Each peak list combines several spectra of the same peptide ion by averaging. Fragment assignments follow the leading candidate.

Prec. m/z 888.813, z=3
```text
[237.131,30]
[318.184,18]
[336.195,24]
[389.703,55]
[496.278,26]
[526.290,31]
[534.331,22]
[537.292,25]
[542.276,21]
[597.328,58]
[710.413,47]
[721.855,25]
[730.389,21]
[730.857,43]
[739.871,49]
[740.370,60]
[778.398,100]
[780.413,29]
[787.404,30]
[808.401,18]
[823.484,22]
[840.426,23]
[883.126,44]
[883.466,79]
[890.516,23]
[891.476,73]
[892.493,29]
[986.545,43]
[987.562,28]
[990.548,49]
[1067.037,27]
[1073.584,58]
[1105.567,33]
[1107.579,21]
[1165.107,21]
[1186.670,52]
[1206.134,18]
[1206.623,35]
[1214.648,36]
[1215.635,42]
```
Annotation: 526.290 = y4, 597.328 = y5, 710.413 = y6, 823.484 = y7, 986.545 = y8, 1073.584 = y9, 537.292 = y9^2, 1186.670 = y10, 780.413 = y14^2, 1165.107 = y21^2, 1214.648 = y22^2, 237.131 = b2, 336.195 = b3, 534.331 = b5, 778.398 = b7, 389.703 = b7^2, 891.476 = b8, 990.548 = b9, 1105.567 = b10, 1206.623 = b11, 739.871 = b14^2, 1206.134 = y22-17^2, 318.184 = b3-18, 730.857 = b14-18^2, 787.404 = b15-18^2, 883.126 = p-17^3, 740.370 = b14^2+i, 883.466 = p-17^3+i, 892.493 = b8+i, 987.562 = y8+i
Possible identities: {"HVVVVEDIVDTGNTLSYLIAHLEK": "99%"}
Modified residues: none
Calculated monoisotopic mass: 2663.4170 Da

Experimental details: In terms of species, the sample is from Zea mays. The fragments were produced by CID.